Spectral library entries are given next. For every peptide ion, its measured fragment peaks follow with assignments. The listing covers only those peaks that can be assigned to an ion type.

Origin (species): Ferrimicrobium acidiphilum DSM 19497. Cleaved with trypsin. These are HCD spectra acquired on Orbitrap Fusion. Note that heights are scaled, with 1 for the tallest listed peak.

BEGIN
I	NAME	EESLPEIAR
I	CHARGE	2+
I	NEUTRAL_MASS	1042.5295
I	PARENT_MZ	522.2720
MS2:
173.128	0.03 <int(SL-CO)>
175.118	0.03 <y1+>
201.124	0.01 <int(SL)>
227.103	0.02 <int(PE)>
231.097	0.06 <a2+>
241.082	0.06 <b2-H2O+>
243.133	0.03 <int(EI)>
246.156	0.03 <y2+>
259.092	0.07 <b2+>
293.172	0.18 <y5++>
328.114	0.11 <b3-H2O+>
346.125	0.05 <b3+>
349.713	0.02 <y6++>
359.240	0.04 <y3+>
441.199	0.04 <b4-H2O+>
488.281	0.04 <y4+>
568.309	0.02 <y5-NH3+>
585.337	1.00 <y5+>
698.421	0.05 <y6+>
785.451	0.27 <y7+>
END
Probability correct: 99%

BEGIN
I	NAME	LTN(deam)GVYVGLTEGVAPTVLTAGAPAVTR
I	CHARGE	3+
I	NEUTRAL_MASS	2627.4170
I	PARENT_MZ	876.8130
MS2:
280.165	0.11 <int(PTV-H2O)>
298.177	0.06 <int(PTV)>
543.327	0.28 <y5+>
614.366	0.14 <y6+>
627.365	0.10 <y13++>
671.387	1.00 <y7+>
742.425	0.44 <y8+>
748.390	0.11 <b7+>
843.472	0.55 <y9+>
918.494	0.09 <b9+>
956.556	0.37 <y10+>
1148.588	0.06 <b11+>
1205.607	0.14 <b12+>
1253.727	0.23 <y13+>
1286.666	0.09 <b13-H2O+>
1304.681	0.13 <b13+>
1305.675	0.16 <b13+ isotope>
1324.763	0.05 <y14+>
1375.719	0.34 <b14+>
1376.720	0.34 <b14+ isotope>
1555.806	0.06 <b16-H2O+>
1556.801	0.06 <b16-NH3+>
1573.812	0.07 <b16+>
END
Probability correct: 85%

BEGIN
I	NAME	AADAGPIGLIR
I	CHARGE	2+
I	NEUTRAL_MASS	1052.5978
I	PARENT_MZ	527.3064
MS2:
115.086	0.17 <a2+>
143.081	0.22 <b2+>
175.119	0.06 <y1+>
187.072	0.06 <int(AD)>
244.094	0.05 <int(DAG)>
258.109	0.46 <b3+>
301.151	0.08 <a4+>
315.131	0.08 <int(ADAG)>
329.146	0.06 <b4+>
334.727	0.17 <y6++>
363.239	0.13 <y7++>
386.168	0.10 <b5+>
456.269	0.04 <y9++>
458.310	0.19 <y4+>
518.308	0.04 <p-H2O++>
571.393	0.05 <y5+>
668.448	0.70 <y6+>
725.470	1.00 <y7+>
796.507	0.36 <y8+>
911.534	0.56 <y9+>
END
Probability correct: 99%

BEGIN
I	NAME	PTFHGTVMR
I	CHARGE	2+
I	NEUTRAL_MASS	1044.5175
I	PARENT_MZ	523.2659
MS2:
110.071	0.16 <imm(H)>
120.080	0.32 <imm(F)>
171.112	0.13 <a2+>
175.119	0.21 <y1+>
181.096	0.15 <b2-H2O+>
199.108	0.20 <b2+>
285.132	0.10 <int(FH)>
328.165	0.20 <b3-H2O+>
346.176	0.12 <b3+>
350.681	0.57 <y6++>
424.215	0.79 <y7++>
455.242	0.10 <a4+>
465.736	0.19 <y8-H2O++>
474.740	0.61 <y8++>
483.233	0.13 <b4+>
506.274	0.09 <y4+>
514.259	0.41 <p-H2O++>
563.297	1.00 <y5+>
700.355	0.76 <y6+>
847.424	0.62 <y7+>
948.464	0.28 <y8+>
END
Probability correct: 99%